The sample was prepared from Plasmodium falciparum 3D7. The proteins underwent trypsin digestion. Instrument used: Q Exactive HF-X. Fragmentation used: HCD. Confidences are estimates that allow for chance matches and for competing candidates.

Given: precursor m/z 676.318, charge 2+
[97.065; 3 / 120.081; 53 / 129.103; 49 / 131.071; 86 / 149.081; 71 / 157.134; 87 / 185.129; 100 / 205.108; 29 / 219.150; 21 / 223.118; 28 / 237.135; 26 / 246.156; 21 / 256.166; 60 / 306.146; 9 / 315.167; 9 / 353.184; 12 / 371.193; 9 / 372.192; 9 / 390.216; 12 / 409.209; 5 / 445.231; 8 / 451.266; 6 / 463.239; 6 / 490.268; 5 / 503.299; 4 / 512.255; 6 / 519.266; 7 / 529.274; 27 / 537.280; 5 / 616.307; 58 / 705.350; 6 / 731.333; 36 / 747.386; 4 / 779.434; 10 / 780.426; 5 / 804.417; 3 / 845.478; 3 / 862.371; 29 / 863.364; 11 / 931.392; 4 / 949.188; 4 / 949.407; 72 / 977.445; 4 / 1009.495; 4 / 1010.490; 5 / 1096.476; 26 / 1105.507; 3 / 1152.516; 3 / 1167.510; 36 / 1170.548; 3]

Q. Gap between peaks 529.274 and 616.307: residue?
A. The interval measures 87.033 and matches serine (S), residue mass 87.032.

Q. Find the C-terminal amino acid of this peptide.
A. Arginine, R.

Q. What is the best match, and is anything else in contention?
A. AIAFSMDSPGEAR (0.99)

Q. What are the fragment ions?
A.
246.16: y2
529.27: y5
616.31: y6
731.33: y7
862.37: y8
949.41: y9
1096.48: y10
1167.51: y11
185.13: b2
256.17: b3
490.27: b5
977.45: b10
931.39: y9-H2O
157.13: a2
306.15: int. AFS
120.08: imm F

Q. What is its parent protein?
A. Inner membrane complex sub-compartment protein 3 (PF3D7_1460600, Q8IKM6), residues 123 to 135.

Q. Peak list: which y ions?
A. y2, y5, y6, y7, y8, y9, y10 and y11.